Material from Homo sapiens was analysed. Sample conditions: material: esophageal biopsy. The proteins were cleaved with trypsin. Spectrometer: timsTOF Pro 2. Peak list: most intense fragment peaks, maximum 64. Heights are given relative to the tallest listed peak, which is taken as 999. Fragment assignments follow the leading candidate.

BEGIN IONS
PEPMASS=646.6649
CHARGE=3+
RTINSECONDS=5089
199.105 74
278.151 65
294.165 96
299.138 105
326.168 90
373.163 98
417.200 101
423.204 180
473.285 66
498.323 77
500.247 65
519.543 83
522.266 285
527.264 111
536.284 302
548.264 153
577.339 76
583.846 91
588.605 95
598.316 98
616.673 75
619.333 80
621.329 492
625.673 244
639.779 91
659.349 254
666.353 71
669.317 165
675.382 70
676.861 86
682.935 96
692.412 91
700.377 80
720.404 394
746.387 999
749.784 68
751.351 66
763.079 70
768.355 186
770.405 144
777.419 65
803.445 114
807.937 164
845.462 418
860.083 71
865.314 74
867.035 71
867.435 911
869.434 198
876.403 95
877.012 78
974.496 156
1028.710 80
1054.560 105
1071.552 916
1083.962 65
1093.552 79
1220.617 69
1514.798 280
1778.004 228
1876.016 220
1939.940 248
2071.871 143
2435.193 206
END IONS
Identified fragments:
PEV internal 326.168
b4 423.204
y4 473.285
b5 522.266
y9^2 536.284
b6 621.329
a7 692.412
b7 720.404
y6 746.387
b8-CH4SO 803.445
y14^2 807.937
y7 845.462
b8 867.435
y8 974.496
y9 1071.552
b10 1093.552
Best candidate: GHEVVVVM(+15.99)PEVSWQLGR (high)
PTMs: oxidation on M8
Calculated mass: 1936.9829 Da
Precursor mass error: -5.2 ppm
Explained intensity: 51%
Cleavages seen: 10 of 16
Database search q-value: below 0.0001